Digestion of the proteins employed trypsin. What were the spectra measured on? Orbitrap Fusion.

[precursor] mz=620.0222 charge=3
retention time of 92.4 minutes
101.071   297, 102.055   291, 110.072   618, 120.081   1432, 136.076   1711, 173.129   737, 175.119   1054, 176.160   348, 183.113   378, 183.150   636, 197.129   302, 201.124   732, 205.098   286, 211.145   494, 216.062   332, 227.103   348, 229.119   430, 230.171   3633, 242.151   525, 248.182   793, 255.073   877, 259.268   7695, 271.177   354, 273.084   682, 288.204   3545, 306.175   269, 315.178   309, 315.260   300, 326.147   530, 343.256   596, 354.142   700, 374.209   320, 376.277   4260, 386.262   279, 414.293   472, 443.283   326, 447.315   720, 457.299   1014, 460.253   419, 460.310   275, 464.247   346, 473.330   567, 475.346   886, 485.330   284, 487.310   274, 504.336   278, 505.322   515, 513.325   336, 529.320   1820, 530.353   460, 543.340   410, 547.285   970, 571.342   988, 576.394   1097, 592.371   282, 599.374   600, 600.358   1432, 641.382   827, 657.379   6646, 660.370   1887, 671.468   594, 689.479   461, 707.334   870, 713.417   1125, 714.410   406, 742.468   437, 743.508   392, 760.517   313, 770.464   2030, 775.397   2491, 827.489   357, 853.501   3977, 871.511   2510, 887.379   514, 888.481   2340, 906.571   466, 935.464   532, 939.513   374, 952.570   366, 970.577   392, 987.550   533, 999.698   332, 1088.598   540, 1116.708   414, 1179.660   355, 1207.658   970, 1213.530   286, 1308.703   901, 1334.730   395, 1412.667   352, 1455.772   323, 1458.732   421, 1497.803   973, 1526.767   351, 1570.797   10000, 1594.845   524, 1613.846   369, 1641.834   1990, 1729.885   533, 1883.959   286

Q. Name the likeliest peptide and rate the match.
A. {"[+229.1629]-LADAGITVIDLSGDLR": "secure, 99%"}

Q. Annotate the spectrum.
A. 175.119 y1; 288.204 y2; 460.253 y4; 547.285 y5; 660.370 y6; 775.397 y7; 888.481 y8; 987.550 y9; 1088.598 y10; 343.256 b1; 414.293 b2; 529.320 b3; 600.358 b4; 657.379 b5; 770.464 b6; 871.511 b7; 970.577 b8; 271.177 y2-NH3; 1497.803 y15-H2O; 853.501 b7-H2O; 952.570 b8-H2O; 315.260 a1; 742.468 a6; 242.151 int. AGI; 230.171 tag ion

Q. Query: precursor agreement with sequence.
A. Calc. m/z 620.0210, error +2.0 ppm.

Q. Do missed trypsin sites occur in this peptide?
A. No missed cleavages.